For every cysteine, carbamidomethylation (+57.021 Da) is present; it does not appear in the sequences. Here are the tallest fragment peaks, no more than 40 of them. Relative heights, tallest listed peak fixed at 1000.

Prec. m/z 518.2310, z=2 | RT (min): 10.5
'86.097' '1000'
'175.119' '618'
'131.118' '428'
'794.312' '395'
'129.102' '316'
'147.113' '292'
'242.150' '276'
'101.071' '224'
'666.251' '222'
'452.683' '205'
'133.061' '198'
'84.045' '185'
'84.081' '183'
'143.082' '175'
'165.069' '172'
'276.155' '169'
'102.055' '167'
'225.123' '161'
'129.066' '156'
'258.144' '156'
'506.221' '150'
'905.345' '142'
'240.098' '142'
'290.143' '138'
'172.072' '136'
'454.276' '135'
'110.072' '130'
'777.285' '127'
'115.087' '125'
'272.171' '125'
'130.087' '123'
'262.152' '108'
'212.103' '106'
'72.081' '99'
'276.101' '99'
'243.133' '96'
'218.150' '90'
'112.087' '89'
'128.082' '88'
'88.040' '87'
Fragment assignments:
m/z 175.119: y1
m/z 290.143: y2
m/z 506.221: y4
m/z 666.251: y5
m/z 794.312: y6
m/z 242.150: b2
m/z 777.285: y6-NH3
m/z 905.345: y7-NH3
m/z 452.683: y7-H2O^2
m/z 225.123: b2-NH3
m/z 84.045: immonium E-H2O
m/z 86.097: immonium L/I
m/z 88.040: immonium D
m/z 101.071: immonium Q
m/z 102.055: immonium E
m/z 112.087: immonium R-NH3
Likeliest peptide: LQQCSEDR (near certain, 99%)
Elemental formula: C39H66N14O17S
Calculated monoisotopic mass: 1034.4451 Da
Intensity explained: 52%
Bond coverage: 5 of 7
Stretches of unproven order: L1-Q2, S5-E6

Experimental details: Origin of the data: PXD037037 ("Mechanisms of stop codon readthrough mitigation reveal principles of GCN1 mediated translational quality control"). Species in the dataset: Caenorhabditis elegans and Homo sapiens. Protein cleavage by trypsin. Precursors were fragmented using HCD; instrument: Q Exactive HF.